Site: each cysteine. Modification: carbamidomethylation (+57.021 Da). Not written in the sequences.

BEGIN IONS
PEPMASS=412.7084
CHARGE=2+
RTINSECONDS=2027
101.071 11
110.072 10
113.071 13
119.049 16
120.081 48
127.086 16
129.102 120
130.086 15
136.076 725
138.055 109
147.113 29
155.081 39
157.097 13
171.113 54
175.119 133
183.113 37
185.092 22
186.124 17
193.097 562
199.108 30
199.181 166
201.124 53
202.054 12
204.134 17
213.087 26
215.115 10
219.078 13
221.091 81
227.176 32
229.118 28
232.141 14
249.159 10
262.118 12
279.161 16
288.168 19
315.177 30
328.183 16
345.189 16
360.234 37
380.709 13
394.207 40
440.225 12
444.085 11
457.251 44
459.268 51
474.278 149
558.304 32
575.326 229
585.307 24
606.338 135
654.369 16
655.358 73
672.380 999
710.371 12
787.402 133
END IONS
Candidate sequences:
* AM[Oxidation]FNIGR (prob. 90%)
Modified residues: oxidation on M2
Elemental formula: C35H57N11O10S
Mass error: +1.4 ppm
Share of listed intensity explained: 10%
Backbone bonds with an ion: 4 of 6
Neutral mass: 823.402 Da
Fragment annotation:
Imm-F: 120.081
b2-CH4SO: 155.081
y1: 175.119
y2-NH3: 215.115
b2: 219.078
y2: 232.141
parent-CH4SO^2: 380.709
y4: 459.268
y5: 606.338
Probably co-isolated: GYIIDPTNGKR, 3+, precursor 411.89. Ions: b2 221.091, y3 360.234, y4 474.278, y5 575.326, y6 672.380, y7 787.402

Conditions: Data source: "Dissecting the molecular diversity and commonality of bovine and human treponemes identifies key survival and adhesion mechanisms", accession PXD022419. Recorded for this sample: material: cell pellet. The protease used was trypsin. Instrument for these spectra: Q Exactive.